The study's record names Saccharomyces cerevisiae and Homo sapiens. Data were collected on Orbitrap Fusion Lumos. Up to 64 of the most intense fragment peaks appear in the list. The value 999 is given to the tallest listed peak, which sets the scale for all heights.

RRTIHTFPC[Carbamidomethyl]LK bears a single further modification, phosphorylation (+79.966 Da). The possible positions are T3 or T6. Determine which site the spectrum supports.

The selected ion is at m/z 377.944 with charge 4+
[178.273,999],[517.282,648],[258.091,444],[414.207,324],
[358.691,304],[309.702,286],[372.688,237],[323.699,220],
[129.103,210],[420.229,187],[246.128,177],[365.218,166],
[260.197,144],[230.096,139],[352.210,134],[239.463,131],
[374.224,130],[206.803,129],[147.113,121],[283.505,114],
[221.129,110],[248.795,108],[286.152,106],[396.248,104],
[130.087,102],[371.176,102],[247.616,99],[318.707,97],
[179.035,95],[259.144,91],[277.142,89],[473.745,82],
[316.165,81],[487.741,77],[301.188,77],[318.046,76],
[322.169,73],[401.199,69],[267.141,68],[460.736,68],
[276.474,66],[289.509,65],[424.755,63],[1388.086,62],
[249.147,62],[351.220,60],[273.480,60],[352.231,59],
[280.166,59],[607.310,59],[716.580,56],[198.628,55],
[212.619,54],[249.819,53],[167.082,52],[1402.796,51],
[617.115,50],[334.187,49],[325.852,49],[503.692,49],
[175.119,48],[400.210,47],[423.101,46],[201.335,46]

Evidence: b(3)++ at 247.616, b(5)+++ at 248.795 and b(5)++ at 372.688. Fits T3. Does not fit T6. The site turns out to be T3: RRT[Phospho]IHTFPC[Carbamidomethyl]LK.

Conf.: near certain
Fragment annotation: {"129.103": "y(1)-H2O", "130.087": "y(1)-NH3", "147.113": "y(1)", "198.628": "b(3)-H3PO4++", "247.616": "b(3)++", "248.795": "b(5)+++", "259.144": "y(4)++", "260.197": "y(2)", "323.699": "b(5)-H3PO4++", "371.176": "int PC[Carbamidomethyl]L", "372.688": "b(5)++", "374.224": "b(6)-H3PO4++", "396.248": "b(3)-H3PO4", "414.207": "b(6)-H2O++", "420.229": "y(3)", "487.741": "b(7)-H2O++", "517.282": "y(4)", "607.310": "b(4)"}